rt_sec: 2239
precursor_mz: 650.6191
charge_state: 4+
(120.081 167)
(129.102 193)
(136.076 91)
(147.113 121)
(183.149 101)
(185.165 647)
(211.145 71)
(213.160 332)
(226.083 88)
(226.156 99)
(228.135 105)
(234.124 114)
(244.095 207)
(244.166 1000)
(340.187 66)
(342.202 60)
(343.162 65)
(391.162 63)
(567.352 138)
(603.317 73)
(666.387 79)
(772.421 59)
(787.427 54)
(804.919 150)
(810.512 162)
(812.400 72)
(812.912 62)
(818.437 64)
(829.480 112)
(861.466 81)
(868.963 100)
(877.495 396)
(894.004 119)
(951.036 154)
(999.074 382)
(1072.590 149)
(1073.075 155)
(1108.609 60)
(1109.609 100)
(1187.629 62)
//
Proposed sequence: IVENFPIEGISFKDVTPILKDPK
Certainty: 90%
Monoisotopic mass: 2598.4309 Da
Precursor mass error: +6.3 ppm
Bond coverage: 8 of 22
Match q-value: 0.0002
Protein: Adenine phosphoribosyltransferase (apt2, Q6LZG8)
Precursor neutral mass: 2598.447 Da
Order taken from the database: I1-V2, N4-F5, P6-I7, G9-T16, P17-D21
Fragment annotation: 120.081 is imm. F | 129.102 is y1-H2O | 147.113 is y1 | 183.149 is PI-CO internal | 185.165 is a2 | 211.145 is PI internal | 213.160 is b2 | 226.083 is EN-H2O internal | 226.156 is y2-H2O | 244.095 is EN internal | 244.166 is y2 | 340.187 is PIE internal | 342.202 is b3 | 343.162 is VEN internal | 391.162 is ENF internal | 567.352 is PILKD internal | 603.317 is b5 | 666.387 is y18+++ | 810.512 is y7 | 829.480 is y15++ | 894.004 is y16++ | 999.074 is y18++

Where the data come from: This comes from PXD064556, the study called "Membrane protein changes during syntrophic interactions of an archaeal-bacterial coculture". The study covers Nitratidesulfovibrio vulgaris str. Hildenborough and Methanococcus maripaludis S2. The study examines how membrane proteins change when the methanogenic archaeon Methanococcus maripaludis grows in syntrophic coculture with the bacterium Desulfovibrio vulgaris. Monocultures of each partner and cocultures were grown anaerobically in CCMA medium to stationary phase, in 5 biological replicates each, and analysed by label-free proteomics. Sample conditions: treatment: monoculture; material: whole cells; medium: CCMA medium, anaerobic, 37 °C; time: stationary phase. Digestion of the proteins employed trypsin. Instrument: Orbitrap Exploris 480, HCD.